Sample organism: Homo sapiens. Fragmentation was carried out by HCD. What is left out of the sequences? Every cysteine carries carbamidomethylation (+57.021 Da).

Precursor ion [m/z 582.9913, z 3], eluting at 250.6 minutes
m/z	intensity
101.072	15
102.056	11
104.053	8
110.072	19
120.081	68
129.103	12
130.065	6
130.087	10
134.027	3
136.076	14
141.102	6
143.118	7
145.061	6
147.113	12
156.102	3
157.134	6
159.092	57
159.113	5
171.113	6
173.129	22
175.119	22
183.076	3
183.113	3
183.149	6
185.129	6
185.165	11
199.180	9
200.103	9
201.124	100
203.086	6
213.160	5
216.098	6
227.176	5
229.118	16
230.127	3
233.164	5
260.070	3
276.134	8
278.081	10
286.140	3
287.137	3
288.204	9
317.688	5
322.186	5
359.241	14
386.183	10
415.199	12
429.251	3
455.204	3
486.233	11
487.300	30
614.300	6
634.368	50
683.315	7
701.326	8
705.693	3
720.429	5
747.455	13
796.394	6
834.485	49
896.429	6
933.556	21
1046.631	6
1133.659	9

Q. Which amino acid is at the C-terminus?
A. Arginine (R)

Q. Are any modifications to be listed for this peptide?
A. Negative.

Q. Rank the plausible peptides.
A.
#1 DIWAQSLVSLFQALR, confident

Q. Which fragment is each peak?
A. [(175.119, "y1"), (288.204, "y2"), (359.241, "y3"), (487.300, "y4"), (634.368, "y5"), (317.688, "y5++"), (747.455, "y6"), (834.485, "y7"), (933.556, "y8"), (1046.631, "y9"), (229.118, "b2"), (415.199, "b3"), (486.233, "b4"), (614.300, "b5"), (701.326, "b6"), (683.315, "b6-H2O"), (796.394, "b7-H2O"), (201.124, "a2"), (157.134, "internal AL-CO"), (185.129, "internal AL"), (185.165, "internal LV-CO"), (200.103, "internal AQ"), (213.160, "internal LV"), (216.098, "internal QS"), (276.134, "internal FQ"), (287.137, "internal AQS"), (386.183, "internal WAQ"), (101.072, "immonium Q"), (120.081, "immonium F"), (159.092, "immonium W")]

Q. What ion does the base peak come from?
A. It is a2 at m/z 201.124: the first 2 residues (DI), charge 1+, minus CO.

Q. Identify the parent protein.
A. Protein FAM180A (FAM180A, Q6UWF9), residues 146 to 160.

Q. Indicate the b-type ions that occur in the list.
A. b2, b3, b4, b5 and b6.